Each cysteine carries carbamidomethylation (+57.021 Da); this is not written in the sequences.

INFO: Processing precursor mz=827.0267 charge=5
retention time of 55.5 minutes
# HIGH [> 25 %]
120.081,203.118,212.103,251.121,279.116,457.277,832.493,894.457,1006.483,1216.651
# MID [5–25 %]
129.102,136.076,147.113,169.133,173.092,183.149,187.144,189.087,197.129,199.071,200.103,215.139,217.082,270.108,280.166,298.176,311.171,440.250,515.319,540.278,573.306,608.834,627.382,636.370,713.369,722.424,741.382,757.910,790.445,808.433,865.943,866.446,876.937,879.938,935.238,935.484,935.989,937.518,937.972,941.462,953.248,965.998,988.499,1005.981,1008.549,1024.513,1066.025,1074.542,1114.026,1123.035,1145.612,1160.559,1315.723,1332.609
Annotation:
147.113 → y1
457.277 → y4
627.382 → y6
790.445 → y7
937.518 → y8
1008.549 → y9
1145.612 → y10
573.306 → y10^2+
1216.651 → y11
608.834 → y11^2+
1315.723 → y12
757.910 → y15^2+
808.433 → y16^2+
865.943 → y17^2+
894.457 → y18^2+
937.972 → y19^2+
988.499 → y20^2+
1074.542 → y22^2+
279.116 → b2
1160.559 → b10
1332.609 → b12
935.989 → b17^2+
129.102 → y1-H2O
440.250 → y4-NH3
1066.025 → y22-NH3^2+
251.121 → a2
169.133 → internal PV-CO
173.092 → internal TA
187.144 → internal LT-CO
189.087 → internal TS
197.129 → internal PV
199.071 → internal DT-H2O
200.103 → internal AQ
212.103 → internal PN
215.139 → internal LT
217.082 → internal DT
280.166 → internal PVT-H2O
298.176 → internal PVT
311.171 → internal PNV
120.081 → F immonium
136.076 → Y immonium
866.446 → y17^2+ iso1
ID: FMAQM(+15.99)LTHIAGDKPVTILTATSGDTGAAVAHAFYGLPNVK (0.95)
PTMs: oxidation on M5
Calculated monoisotopic mass: 4130.0969 Da
Share of listed intensity explained: 70%
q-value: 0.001
Protein match: Threonine synthase (thrC, P00934)
Location: 113-152
Precursor neutral mass: 4130.097 Da

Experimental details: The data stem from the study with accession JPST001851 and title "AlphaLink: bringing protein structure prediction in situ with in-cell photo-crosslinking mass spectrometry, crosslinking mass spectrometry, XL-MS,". The sample was obtained from Escherichia coli. Recorded for this sample: run type: fraction series; strain: K12; material: cells; treatment: photo-leucine labelling and in-cell UV crosslinking; dose: 0.75 mM photo-leucine; time: 22 h growth; medium: M9 minimal medium with 0.2% glucose; extract: membrane fraction, crosslinked peptides enriched by SCX and SEC; fraction: SCX18_SEC6. Protein digestion was performed with trypsin. Instrument | Orbitrap Fusion Lumos.